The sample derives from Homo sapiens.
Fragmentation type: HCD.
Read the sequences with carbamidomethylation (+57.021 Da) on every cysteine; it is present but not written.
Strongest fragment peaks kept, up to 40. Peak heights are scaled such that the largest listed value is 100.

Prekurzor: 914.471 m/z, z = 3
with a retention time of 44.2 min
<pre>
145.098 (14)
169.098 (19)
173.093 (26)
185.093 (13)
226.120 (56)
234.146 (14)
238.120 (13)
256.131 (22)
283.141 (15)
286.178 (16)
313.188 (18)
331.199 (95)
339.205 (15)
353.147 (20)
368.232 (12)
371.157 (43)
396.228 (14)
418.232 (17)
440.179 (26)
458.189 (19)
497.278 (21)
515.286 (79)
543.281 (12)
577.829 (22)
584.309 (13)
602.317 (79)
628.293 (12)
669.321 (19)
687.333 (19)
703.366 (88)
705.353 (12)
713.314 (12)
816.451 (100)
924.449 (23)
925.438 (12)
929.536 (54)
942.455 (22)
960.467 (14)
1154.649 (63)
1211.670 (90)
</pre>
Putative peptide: TALTSGSSPSAPASDSIGPQILTSPSPSK
Estimated probability: 98%
Alternative assignments: none found
Elemental formula: C116H193N31O45
Order not fixed by the main ion series: T1-A2, T4-A11, P12-I17, P19-Q20, S28-K29
Peak assignments: a2 at 145.098, int AP at 169.098, b2 at 173.093, int SP at 185.093, int PQ at 226.120, y2 at 234.146, int PSA-18 at 238.120, int PSA at 256.131, int GPQ at 283.141, b3 at 286.178, y3-18 at 313.188, y3 at 331.199, int PQI at 339.205, int PASD at 371.157, int IGPQ at 396.228, y4 at 418.232, int PASDS at 458.189, y5-18 at 497.278, y5 at 515.286, y11^2 at 577.829, y6-18 at 584.309, y6 at 602.317, b8-18 at 687.333, y7 at 703.366, y8 at 816.451, y9 at 929.536, b11-18 at 942.455, b11 at 960.467, y11 at 1154.649, y12 at 1211.670